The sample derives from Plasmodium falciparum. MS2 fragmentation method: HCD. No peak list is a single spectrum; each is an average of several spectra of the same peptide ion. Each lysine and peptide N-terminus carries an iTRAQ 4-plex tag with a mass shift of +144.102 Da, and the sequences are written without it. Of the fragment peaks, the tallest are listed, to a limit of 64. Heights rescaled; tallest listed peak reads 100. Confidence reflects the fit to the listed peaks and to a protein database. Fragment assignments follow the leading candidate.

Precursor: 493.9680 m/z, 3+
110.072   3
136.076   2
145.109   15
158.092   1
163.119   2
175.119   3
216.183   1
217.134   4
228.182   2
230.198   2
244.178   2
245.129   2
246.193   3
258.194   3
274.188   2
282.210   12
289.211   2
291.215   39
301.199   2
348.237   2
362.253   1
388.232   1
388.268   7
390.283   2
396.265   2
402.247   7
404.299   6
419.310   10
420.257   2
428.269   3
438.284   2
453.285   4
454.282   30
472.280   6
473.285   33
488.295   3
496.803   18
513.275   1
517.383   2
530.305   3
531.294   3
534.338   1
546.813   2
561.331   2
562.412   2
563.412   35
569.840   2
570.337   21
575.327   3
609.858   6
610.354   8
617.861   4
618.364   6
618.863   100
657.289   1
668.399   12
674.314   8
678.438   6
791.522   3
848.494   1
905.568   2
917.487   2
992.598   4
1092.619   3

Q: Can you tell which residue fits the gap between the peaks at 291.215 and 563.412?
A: The two peaks differ by 272.197; this matches lysine (K) with an iTRAQ 4-plex tag, residue mass 272.197.

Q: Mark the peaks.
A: 291.215 (y1), 563.412 (y2), 282.210 (y2++), 678.438 (y3), 791.522 (y4), 396.265 (y4++), 905.568 (y5), 453.285 (y5++), 992.598 (y6), 496.803 (y6++), 570.337 (y7++), 618.863 (y8++), 244.178 (b1), 488.295 (b3), 575.327 (b4), 917.487 (b7), 274.188 (y1-NH3), 561.331 (y7-H2O++), 609.858 (y8-H2O++), 610.354 (y8-NH3++), 216.183 (a1), 217.134 (internal-PF-CO), 245.129 (internal-PF), 388.232 (internal-DK), 674.314 (internal-PFSNLD), 145.109 (whole tag)

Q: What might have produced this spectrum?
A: VPFSNLDKK (confidence 99%)

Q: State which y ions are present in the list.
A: y1, y2, y3, y4, y5, y6, y7 and y8.